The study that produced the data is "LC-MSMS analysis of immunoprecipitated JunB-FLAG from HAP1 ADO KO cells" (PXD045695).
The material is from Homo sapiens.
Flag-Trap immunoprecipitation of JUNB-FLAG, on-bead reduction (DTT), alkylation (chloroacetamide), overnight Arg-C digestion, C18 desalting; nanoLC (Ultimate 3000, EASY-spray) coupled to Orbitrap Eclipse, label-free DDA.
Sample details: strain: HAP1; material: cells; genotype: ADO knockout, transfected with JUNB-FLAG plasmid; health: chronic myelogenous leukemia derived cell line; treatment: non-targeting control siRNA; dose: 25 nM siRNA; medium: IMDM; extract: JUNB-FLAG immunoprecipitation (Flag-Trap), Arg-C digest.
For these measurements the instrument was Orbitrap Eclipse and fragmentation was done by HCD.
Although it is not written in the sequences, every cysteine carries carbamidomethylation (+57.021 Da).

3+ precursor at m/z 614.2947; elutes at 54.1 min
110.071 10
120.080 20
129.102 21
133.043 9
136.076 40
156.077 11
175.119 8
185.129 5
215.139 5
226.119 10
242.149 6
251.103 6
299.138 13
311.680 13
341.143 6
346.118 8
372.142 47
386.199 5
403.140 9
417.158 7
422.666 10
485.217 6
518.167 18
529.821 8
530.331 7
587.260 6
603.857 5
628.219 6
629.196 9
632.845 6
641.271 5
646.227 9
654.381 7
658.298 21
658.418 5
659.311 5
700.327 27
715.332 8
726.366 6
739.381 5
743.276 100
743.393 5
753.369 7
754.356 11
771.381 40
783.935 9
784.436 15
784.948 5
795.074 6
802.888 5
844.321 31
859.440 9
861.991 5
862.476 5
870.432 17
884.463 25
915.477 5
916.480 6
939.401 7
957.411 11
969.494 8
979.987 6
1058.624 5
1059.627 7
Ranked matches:
1. AGLCGQALLLTPQDCSH (confidence 99%)
Modified residues: only the fixed ones | Formula: C76H125N23O26S2 | Monoisotopic mass: 1839.8608 Da | Cleavages seen: 11 of 16 | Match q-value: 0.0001 | Source protein: Actin maturation protease (ACTMAP, Q5BKX5) | Position in protein: 335-351 | Precursor neutral mass: 1839.862 Da
Assigned peaks:
mz,ion
110.07,imm H
133.04,imm C(cam)
156.08,y1
185.13,int. AL
215.14,int. LT
226.12,int. PQ
242.15,b3
341.14,int. PQD
346.12,int. CGQ
372.14,y6(2+)
403.14,y3
417.16,int. CGQA
422.67,y7(2+)
518.17,y4
587.26,b6
628.22,y5-H2O
629.20,y5-NH3
641.27,b7-NH3
646.23,y5
658.30,b7
743.28,y6
753.37,b8-H2O
754.36,b8-NH3
771.38,b8
844.32,y7
884.46,b9
939.40,y8-H2O
957.41,y8